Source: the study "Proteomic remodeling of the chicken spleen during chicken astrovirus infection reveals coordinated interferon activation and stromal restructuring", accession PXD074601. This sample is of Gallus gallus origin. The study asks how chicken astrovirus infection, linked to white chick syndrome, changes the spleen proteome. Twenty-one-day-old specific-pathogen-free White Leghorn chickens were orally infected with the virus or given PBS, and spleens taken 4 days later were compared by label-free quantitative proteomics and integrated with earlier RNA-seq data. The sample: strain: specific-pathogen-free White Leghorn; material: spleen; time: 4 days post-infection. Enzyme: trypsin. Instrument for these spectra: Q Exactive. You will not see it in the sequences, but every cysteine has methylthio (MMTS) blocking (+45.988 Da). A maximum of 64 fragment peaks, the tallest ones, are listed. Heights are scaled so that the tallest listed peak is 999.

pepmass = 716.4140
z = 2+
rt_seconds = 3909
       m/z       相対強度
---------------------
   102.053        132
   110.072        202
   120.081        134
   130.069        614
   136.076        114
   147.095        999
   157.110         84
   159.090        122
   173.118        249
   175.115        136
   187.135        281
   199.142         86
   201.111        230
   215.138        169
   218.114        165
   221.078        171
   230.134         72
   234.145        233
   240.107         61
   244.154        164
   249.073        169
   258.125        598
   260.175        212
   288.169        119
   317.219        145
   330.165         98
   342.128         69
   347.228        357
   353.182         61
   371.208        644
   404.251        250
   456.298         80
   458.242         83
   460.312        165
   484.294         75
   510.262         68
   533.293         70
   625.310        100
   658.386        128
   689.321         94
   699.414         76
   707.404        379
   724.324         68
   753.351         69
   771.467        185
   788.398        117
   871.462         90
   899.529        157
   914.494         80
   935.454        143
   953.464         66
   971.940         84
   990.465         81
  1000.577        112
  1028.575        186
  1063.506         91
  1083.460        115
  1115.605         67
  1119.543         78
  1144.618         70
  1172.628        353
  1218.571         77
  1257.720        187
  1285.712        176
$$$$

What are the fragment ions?
mz,ion
317.219,y3+
404.251,y4+
533.293,y5+
658.386,b6+
707.404,prec-H2O++
771.467,b7+
899.529,b8+
1000.577,a9+
1028.575,b9+
1115.605,b10+
1144.618,y11-H2O+
1172.628,b11+
1257.720,a12+
1285.712,b12+

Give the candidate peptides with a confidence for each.
RLTVTSLQESGLK, probability 99%

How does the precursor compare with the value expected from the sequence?
Theory gives m/z 716.4119; the error is then +2.9 ppm.

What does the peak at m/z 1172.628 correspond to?
You are looking at b11+ at m/z 1172.628, which corresponds to the first 11 residues (RLTVTSLQESG), charge 1+.

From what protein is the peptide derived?
Filamin B (FLNB, A0A1D5NYG3), residues 2339 to 2351 (not unique: other genes encoding it, 1).